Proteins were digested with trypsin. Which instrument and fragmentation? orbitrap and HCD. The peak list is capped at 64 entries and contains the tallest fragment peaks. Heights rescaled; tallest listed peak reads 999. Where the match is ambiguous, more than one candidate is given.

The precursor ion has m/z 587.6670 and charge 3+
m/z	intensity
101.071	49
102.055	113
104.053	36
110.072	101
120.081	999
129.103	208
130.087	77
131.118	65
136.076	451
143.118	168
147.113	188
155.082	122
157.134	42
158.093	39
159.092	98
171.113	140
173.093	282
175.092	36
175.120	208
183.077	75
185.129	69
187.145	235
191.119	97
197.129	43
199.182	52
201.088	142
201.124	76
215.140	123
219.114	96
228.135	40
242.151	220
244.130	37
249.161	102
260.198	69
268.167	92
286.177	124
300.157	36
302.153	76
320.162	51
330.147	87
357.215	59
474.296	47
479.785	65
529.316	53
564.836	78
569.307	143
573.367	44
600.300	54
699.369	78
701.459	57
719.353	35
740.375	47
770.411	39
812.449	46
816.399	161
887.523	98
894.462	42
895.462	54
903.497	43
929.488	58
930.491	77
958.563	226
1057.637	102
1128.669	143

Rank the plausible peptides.
EAFATIAVAADKVDVLK, 0.99

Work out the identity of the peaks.
102.06 [a1], 120.08 [immonium F], 129.10 [y1-H2O], 130.09 [y1-NH3], 143.12 [int AV-CO], 147.11 [y1], 157.13 [int IA-CO], 171.11 [int AV], 173.09 [a2], 183.08 [b2-H2O], 185.13 [int IA], 187.15 [int TI-CO], 191.12 [int AF-CO], 197.13 [int TI-H2O], 201.09 [b2], 215.14 [int TI], 219.11 [int AF], 242.15 [int AVA], 244.13 [int DK], 260.20 [y2], 268.17 [int ATI-H2O], 286.18 [int ATI], 320.16 [a3], 330.15 [b3-H2O], 357.22 [int ATIA], 474.30 [y4], 479.79 [y9^2+], 529.32 [y10^2+], 564.84 [y11^2+], 573.37 [y5], 701.46 [y6], 887.52 [y8], 958.56 [y9], 1057.64 [y10], 1128.67 [y11]

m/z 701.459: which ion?
The signal at m/z 701.459 is annotated y6: the last 6 residues (KVDVLK), charge 1+.

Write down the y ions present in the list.
y1, y2, y4, y5, y6, y8, y9, y10 and y11.

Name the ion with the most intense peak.
m/z 120.081 is assigned as immonium F, that is, the immonium ion of phenylalanine.

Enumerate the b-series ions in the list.
b2.